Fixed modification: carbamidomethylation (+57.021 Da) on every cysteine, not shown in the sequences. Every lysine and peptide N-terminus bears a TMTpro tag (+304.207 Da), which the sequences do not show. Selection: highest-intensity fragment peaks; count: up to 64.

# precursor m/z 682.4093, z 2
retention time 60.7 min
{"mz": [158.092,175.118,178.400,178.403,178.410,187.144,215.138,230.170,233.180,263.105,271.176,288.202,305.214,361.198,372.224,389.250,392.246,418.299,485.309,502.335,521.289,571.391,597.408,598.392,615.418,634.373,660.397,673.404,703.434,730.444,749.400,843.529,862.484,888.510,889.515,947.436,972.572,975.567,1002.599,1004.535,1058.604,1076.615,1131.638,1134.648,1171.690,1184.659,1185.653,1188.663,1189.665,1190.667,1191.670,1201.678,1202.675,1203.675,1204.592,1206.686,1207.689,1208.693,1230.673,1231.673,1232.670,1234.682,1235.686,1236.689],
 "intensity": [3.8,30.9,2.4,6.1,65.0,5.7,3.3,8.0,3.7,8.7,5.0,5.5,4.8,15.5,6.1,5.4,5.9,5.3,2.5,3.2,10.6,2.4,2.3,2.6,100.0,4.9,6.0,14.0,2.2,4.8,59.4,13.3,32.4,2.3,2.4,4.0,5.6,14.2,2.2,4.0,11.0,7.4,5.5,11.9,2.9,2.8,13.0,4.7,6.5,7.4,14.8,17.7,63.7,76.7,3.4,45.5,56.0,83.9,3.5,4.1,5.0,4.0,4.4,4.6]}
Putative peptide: SEIDLLTIR 0.99
Formula: C54[13C]7H107N13[15N]2O19
Calculated mass: 1362.8043 Da
Precursor error: -0.2 ppm
Cleavages seen: 8 of 8
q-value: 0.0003
Protein's organism: Homo sapiens
Order not fixed by the main ion series: none
Interpreted peaks:
y1: 175.118
y2: 288.202
y3: 389.250
y4: 502.335
y5: 615.418
y6: 730.444
y7: 843.529
y8: 972.572
b1: 392.246
b2: 521.289
b3: 634.373
b4: 749.400
b5: 862.484
b6: 975.567
b7: 1076.615
y1-NH3: 158.092
y2-NH3: 271.176
y3-NH3: 372.224
y4-NH3: 485.309
y5-H2O: 597.408
y5-NH3: 598.392
b7-H2O: 1058.604
b8-H2O: 1171.690
p-H2O^2+: 673.404
cleaved tag: 305.214

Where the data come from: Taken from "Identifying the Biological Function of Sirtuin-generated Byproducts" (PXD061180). Sampled organism(s): Homo sapiens. Sample conditions: strain: HCT116; material: cell lysate; extract: soluble fraction after 48-58 °C heat gradient; multiplexed treatments: water control, O-acetyl-ADP-ribose, ADP-ribose, nicotinamide, NAD, AMP (1 mM each). Digestion was done with trypsin. Acquisition: HCD on Orbitrap Fusion Lumos.